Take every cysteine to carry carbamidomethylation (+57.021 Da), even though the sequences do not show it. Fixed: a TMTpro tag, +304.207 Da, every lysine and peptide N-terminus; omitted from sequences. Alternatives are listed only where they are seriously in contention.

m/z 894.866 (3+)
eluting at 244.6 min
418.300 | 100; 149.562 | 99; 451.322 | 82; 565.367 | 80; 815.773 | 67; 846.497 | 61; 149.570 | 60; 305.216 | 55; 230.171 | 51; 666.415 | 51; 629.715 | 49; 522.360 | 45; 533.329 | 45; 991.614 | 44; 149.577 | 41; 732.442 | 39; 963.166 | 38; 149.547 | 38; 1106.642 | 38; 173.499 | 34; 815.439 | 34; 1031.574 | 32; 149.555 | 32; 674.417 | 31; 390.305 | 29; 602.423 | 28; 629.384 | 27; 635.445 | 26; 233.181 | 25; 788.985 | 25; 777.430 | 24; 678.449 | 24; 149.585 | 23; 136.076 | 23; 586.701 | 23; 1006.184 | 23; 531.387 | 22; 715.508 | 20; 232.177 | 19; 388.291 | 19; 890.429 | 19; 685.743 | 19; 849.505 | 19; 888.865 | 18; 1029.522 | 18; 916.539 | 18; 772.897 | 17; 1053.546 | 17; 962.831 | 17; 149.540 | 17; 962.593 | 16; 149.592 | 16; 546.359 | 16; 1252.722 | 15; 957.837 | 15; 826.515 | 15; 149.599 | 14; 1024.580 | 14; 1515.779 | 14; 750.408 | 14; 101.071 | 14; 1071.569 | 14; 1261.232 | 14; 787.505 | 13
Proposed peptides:
#1 LQQLEDKLN[Deamidated]NELLAK	very high
Modifications: deamidation on N9
Intensity explained: 36%
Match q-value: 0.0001
Protein: Alpha-1-antiproteinase (SERPINA1, P34955)
Location: 282-296
Protein's organism: Bos taurus
Order not fixed by the main ion series: N10-L12
Ions assigned:
418.300 | 100 b1+; 149.562 | 99 unknown; 451.322 | 82 y1+; 565.367 | 80 unknown; 815.773 | 67 unknown; 846.497 | 61 b9++; 149.570 | 60 unknown; 305.216 | 55 intact tag; 230.171 | 51 unknown; 666.415 | 51 unknown; 629.715 | 49 unknown; 522.360 | 45 y2+; 533.329 | 45 unknown; 991.614 | 44 y6+; 149.577 | 41 unknown; 732.442 | 39 b7++; 963.166 | 38 unknown; 149.547 | 38 unknown; 1106.642 | 38 y7+; 173.499 | 34 unknown; 815.439 | 34 unknown; 1031.574 | 32 b6+; 149.555 | 32 unknown; 674.417 | 31 b3+; 390.305 | 29 a1+; 602.423 | 28 unknown; 629.384 | 27 unknown; 635.445 | 26 y3+; 233.181 | 25 unknown; 788.985 | 25 b8++; 777.430 | 24 unknown; 678.449 | 24 unknown; 149.585 | 23 unknown; 136.076 | 23 unknown; 586.701 | 23 unknown; 1006.184 | 23 unknown; 531.387 | 22 unknown; 715.508 | 20 unknown; 232.177 | 19 unknown; 388.291 | 19 unknown; 890.429 | 19 unknown; 685.743 | 19 unknown; 849.505 | 19 unknown; 888.865 | 18 p-H2O+++; 1029.522 | 18 unknown; 916.539 | 18 b5+; 772.897 | 17 unknown; 1053.546 | 17 unknown; 962.831 | 17 unknown; 149.540 | 17 unknown; 962.593 | 16 unknown; 149.592 | 16 unknown; 546.359 | 16 b2+; 1252.722 | 15 unknown; 957.837 | 15 unknown; 826.515 | 15 y9++; 149.599 | 14 unknown; 1024.580 | 14 b12++; 1515.779 | 14 unknown; 750.408 | 14 unknown; 101.071 | 14 immonium Q; 1071.569 | 14 unknown; 1261.232 | 14 unknown; 787.505 | 13 b4+

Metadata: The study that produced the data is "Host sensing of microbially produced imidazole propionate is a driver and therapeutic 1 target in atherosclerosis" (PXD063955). Sample source (organism): Mus musculus. Cleavage enzyme: trypsin. Measured on Orbitrap Fusion (HCD).